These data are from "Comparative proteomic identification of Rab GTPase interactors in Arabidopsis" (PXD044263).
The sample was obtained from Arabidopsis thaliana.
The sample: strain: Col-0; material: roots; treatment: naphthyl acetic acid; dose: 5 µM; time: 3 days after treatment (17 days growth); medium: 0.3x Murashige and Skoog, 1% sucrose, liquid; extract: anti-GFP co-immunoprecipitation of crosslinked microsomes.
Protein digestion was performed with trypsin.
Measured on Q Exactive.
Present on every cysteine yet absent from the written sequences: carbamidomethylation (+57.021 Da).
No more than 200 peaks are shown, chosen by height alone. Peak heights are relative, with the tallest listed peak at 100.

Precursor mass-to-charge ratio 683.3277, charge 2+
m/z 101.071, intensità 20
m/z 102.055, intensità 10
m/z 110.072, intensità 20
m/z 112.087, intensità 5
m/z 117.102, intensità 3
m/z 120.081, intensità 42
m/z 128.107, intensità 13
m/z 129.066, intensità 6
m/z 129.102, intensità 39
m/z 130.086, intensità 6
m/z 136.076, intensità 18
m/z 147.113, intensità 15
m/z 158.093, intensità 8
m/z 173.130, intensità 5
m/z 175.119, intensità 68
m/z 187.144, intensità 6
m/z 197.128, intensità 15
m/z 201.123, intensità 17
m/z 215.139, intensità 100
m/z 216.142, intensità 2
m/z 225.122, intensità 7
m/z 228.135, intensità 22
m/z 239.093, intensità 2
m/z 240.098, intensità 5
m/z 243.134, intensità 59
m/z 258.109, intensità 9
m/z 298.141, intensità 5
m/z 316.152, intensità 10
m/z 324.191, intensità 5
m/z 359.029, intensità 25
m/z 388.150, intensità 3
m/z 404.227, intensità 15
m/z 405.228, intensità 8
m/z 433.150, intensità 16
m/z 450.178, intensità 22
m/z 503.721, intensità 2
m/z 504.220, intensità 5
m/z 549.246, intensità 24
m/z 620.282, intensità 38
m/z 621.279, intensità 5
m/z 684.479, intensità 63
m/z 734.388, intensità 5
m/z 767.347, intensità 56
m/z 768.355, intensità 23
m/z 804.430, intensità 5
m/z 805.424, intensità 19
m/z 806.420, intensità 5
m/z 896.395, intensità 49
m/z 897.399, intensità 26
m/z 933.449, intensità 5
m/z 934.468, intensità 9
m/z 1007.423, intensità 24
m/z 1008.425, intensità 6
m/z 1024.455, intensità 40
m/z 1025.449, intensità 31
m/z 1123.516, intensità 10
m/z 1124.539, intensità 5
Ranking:
* ELVQEFAVCDR, almost certain
Mods: only the fixed ones; Molecular formula: C58H92N16O20S; Theoretical neutral mass: 1364.6395 Da; Intensity explained: 65%; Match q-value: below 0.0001; Species: Arabidopsis thaliana; Stretches of unproven order: E1-L2, C9-D10
Marked peaks: 101.071 imm Q, 102.055 a1+, 112.087 imm R-NH3, 120.081 imm F, 158.093 y1-NH3+, 175.119 y1+, 215.139 a2+, 216.142 a2+ 13C, 225.122 b2-H2O+, 228.135 VQ internal, 240.098 QE-H2O internal, 243.134 b2+, 258.109 QE internal, 324.191 b3-H2O+, 433.150 y3-NH3+, 450.178 y3+, 503.721 y8-H2O++, 504.220 y8-NH3++, 549.246 y4+, 620.282 y5+, 767.347 y6+, 768.355 y6+ 13C, 896.395 y7+, 897.399 y7+ 13C, 1007.423 y8-NH3+, 1008.425 y8-NH3+ 13C, 1024.455 y8+, 1123.516 y9+